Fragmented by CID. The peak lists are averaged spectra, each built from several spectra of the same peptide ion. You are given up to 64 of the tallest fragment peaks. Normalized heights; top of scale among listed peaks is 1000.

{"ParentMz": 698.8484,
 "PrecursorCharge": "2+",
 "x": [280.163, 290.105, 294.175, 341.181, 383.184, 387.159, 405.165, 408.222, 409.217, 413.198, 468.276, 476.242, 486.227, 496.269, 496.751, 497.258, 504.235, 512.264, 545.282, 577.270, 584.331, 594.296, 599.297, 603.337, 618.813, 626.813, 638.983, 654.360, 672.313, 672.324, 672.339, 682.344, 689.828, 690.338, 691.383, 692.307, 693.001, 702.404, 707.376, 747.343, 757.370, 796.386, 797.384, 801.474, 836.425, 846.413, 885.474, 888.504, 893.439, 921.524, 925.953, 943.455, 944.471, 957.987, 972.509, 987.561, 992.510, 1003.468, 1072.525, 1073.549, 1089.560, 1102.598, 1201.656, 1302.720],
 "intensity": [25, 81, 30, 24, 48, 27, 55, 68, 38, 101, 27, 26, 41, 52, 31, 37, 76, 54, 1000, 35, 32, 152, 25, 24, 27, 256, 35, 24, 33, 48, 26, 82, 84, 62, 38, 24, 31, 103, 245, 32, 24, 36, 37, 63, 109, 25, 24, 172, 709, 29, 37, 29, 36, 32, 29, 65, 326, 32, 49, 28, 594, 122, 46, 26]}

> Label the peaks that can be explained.
b3-H2O at 290.11, y2 at 294.18, int PVGE at 383.18, b4-H2O at 387.16, b4 at 405.17, y3 at 408.22, a5 at 476.24, b5-H2O at 486.23, int PVGEL at 496.27, y8 2+ at 496.75, y8 2+ 13C at 497.26, b5 at 504.24, y9 2+ at 545.28, y4-NH3 at 577.27, y4 at 594.30, y10 2+ at 626.81, int PVGELW at 682.34, p-H2O 2+ at 689.83, p-NH3 2+ at 690.34, y5 at 707.38, y6 at 836.43, y7 at 893.44, y8 at 992.51, y9-NH3 at 1072.53, y9 at 1089.56

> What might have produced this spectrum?
1. GSYPVGELWNFK | confident

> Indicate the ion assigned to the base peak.
m/z 545.282: y9 2+, the last 9 residues (PVGELWNFK), charge 2+.